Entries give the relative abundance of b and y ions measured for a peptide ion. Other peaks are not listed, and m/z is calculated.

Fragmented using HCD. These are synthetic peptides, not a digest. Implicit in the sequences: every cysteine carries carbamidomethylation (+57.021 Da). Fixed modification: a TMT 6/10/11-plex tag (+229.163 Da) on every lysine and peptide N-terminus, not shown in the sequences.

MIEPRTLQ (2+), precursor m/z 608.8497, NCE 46
-----
> 147.076 33 [y1]
> 260.160 7 [y2]
> 361.211 89 [b1]
> 428.749 9 [y7(2+)]
> 474.295 62 [b2]
> 479.273 2 [b6(2+)]
> 517.309 2 [y4]
> 603.337 100 [b3]
> 614.362 84 [y5]
> 700.390 7 [b4]
> 743.405 2 [y6]
> 856.489 6 [y7]
-----

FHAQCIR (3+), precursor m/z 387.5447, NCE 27
-----
> 175.119 21 [y1]
> 224.620 2 [y3(2+)]
> 257.652 100 [b2(2+)]
> 288.203 10 [y2]
> 288.650 5 [y4(2+)]
> 293.171 17 [b3(2+)]
> 324.168 9 [y5(2+)]
> 357.200 20 [b4(2+)]
> 377.239 49 [b1]
> 392.698 12 [y6(2+)]
> 437.216 9 [b5(2+)]
> 448.234 61 [y3]
> 514.298 57 [b2]
> 576.292 52 [y4]
> 585.335 15 [b3]
> 647.329 37 [y5]
> 713.393 2 [b4]
-----

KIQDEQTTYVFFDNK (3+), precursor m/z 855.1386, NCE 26
-----
> 472.302 27 [b4(2+)]
> 490.319 27 [y2]
> 536.824 9 [b5(2+)]
> 600.853 18 [b6(2+)]
> 605.346 27 [y3]
> 651.377 27 [b7(2+)]
> 701.901 45 [b8(2+)]
> 752.414 45 [y4]
> 783.432 64 [b9(2+)]
> 832.967 100 [b10(2+)]
> 899.482 64 [y5]
> 906.501 36 [b11(2+)]
> 998.551 27 [y6]
> 1037.548 18 [b13(2+)]
> 1161.614 9 [y7]
-----

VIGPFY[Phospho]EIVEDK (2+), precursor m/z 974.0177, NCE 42
-----
> 329.239 100 [b1]
> 376.276 64 [y1]
> 442.323 38 [b2]
> 491.303 17 [y2]
> 499.344 27 [b3]
> 620.345 19 [y3]
> 719.414 15 [y4]
> 743.465 9 [b5]
> 832.498 11 [y5]
> 961.540 5 [y6]
> 1115.538 7 [b7]
> 1228.622 4 [b8]
-----